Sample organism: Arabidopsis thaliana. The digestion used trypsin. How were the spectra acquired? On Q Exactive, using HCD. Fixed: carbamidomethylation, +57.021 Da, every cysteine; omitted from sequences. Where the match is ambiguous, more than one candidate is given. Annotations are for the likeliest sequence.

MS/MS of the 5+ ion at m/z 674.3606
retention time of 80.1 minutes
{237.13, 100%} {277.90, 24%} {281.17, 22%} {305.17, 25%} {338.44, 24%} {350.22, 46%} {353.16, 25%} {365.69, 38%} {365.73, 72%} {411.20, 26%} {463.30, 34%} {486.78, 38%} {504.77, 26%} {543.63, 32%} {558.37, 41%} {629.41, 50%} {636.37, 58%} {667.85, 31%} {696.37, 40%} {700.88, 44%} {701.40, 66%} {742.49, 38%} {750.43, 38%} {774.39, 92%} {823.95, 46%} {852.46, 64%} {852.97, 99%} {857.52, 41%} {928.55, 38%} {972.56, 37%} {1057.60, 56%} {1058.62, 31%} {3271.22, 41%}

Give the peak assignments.
b2 (237.13), b3 (350.22), b4 (463.30), y5 (558.37), y6 (629.41), y12++ (636.37), b12++ (667.85), b13++ (696.37), y13++ (700.88), y7 (742.49), y14++ (750.43), b15-H2O++ (774.39), y15++ (823.95), y16++ (852.46), y16++ iso1 (852.97), y8 (857.52), y9 (928.55), y10 (1057.60)

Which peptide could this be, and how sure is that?
VHILTDGRDVLDGSSVGFVETLEADLAALRAK - very high

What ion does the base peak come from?
m/z 237.13 is due to b2, that is, the first 2 residues (VH), charge 1+.

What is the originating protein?
Probable 2,3-bisphosphoglycerate-independent phosphoglycerate mutase 2 (PGM2, Q9M9K1), residues 164 to 195.

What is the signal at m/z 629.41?
The m/z 629.41 peak is y6, meaning the last 6 residues (AALRAK), charge 1+.